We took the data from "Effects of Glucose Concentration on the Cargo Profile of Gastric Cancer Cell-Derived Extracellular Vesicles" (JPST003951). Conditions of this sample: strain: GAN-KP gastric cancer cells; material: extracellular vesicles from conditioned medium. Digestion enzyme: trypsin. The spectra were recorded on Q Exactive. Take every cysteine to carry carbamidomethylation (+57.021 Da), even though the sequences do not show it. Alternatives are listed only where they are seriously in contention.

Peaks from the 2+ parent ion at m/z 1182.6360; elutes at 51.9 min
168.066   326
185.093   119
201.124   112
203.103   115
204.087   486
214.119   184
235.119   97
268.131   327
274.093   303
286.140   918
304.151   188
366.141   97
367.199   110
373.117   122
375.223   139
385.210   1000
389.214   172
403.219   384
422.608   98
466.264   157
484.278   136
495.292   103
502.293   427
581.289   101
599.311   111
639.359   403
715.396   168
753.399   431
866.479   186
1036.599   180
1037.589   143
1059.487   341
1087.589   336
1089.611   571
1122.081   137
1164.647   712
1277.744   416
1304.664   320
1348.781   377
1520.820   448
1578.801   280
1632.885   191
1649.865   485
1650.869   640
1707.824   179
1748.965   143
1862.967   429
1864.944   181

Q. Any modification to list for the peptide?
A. No.

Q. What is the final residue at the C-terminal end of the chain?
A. K = lysine.

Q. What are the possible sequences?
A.
1) TTTVVNVEGDALGAGILNHLNQK: 0.99

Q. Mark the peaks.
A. b_4-H2O 385.210, b_3-H2O 286.140, y_11 1164.647, y_16 13C 1650.869, y_16 1649.865, y_15 1520.820, y_6 753.399, b_19 1862.967, b_5 502.293, y_12 1277.744, y_5 639.359, b_4 403.219, y_13 1348.781, b_3 304.151, y_7 866.479, int VN 214.119, y_9 1036.599, y_3 389.214, b_7 715.396, a_4 375.223, b_5-H2O 484.278, b_2-H2O 185.093, b_2 203.103, int TV 201.124, b_6-NH3 599.311